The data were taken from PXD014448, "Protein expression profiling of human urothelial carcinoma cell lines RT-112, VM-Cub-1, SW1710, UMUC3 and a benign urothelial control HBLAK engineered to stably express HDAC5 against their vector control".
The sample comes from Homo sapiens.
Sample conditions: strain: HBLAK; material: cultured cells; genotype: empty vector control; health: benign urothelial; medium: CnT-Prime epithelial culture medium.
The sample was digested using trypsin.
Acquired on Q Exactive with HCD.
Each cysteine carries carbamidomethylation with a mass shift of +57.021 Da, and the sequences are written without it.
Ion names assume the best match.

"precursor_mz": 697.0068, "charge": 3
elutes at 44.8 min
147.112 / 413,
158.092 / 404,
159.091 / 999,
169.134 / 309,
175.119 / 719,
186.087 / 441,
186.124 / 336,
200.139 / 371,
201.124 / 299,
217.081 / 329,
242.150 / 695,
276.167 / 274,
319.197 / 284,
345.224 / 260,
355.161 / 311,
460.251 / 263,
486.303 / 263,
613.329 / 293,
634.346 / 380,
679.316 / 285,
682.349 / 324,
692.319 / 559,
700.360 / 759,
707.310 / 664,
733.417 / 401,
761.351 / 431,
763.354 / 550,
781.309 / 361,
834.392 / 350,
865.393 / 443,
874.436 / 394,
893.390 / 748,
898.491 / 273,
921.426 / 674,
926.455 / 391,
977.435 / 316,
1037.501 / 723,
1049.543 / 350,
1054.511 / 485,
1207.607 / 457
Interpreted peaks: y1+ +K = 147.112; y3+ +AT = 319.197; y6+ +DTV = 634.346; y7+ +V = 733.417; y10+ +STQ = 1049.543; b6+ = 707.310; b7+ +W = 893.390; b16++ = 921.426; y4-NH3++ = 201.124; a6+ = 679.316; a7+ = 865.393; W immonium = 159.091
Proposed peptide: YRGENSWFSTQVDTVATK
Match probability: 0.90
Modifications: none
Calculated monoisotopic mass: 2087.9912 Da
Protein: Amino acid transporter heavy chain SLC3A2 (SLC3A2, P08195)
Species: Homo sapiens
Neutral mass: 2087.999 Da
Stretches of unproven order: Y1-S6, S9-Q11, D13-V15
Another precursor seems to contribute: DRVEISPEQLSAASTEAER/3 at m/z 696.68, with y1+ = 175.119; b5+ = 613.329; y6+ = 692.319; b6+ = 700.360; y7+ = 763.354; y8+ = 834.392; b8+ = 926.455; b9+ = 1054.511